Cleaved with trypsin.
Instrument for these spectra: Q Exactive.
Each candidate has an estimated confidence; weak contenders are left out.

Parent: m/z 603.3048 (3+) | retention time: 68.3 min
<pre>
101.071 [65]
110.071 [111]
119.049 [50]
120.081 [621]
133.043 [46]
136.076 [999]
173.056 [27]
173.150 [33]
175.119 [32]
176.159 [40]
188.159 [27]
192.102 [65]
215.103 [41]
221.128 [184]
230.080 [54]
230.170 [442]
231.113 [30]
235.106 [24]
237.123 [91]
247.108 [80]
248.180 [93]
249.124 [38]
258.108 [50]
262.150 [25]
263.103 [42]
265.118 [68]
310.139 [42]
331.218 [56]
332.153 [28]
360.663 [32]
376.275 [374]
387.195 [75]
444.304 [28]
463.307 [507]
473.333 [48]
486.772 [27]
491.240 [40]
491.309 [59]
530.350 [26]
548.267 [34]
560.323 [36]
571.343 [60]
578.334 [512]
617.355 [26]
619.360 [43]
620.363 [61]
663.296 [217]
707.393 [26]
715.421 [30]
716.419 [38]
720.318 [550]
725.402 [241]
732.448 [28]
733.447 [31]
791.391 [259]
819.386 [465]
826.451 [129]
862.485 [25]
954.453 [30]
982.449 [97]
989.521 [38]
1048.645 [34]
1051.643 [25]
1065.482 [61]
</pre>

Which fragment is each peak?
- immonium F, 120.081
- immonium C(cam), 133.043
- immonium Y, 136.076
- internal GD, 173.056
- internal TF-CO, 221.128
- cleaved tag, 230.170
- internal TF-H2O, 231.113
- internal FN[Deamidated]-CO, 235.106
- internal YT-CO, 237.123
- internal YT-H2O, 247.108
- internal TF, 249.124
- internal FN[Deamidated], 263.103
- internal YT, 265.118
- b1, 331.218
- y1, 376.275
- y2, 463.307
- b3, 548.267
- y3-H2O, 560.323
- y3, 578.334
- b4, 663.296
- y4-H2O, 707.393
- b5, 720.318
- y4, 725.402
- a6, 791.391
- b6, 819.386
- y5, 826.451
- a7, 954.453
- b7, 982.449
- y6, 989.521
- b8-H2O, 1065.482

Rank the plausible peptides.
* [TMT6plex]-TC[Carbamidomethyl]GDGVYTFN[Deamidated]SK[TMT6plex] (99%)

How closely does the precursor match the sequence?
The m/z calculates to 603.3027, so the error is +3.4 ppm.

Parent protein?
Haptoglobin (HP, Q2TBU0), residues 114 to 125.

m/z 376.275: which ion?
Peak at m/z 376.275, assigned y1: the last residue (K), charge 1+.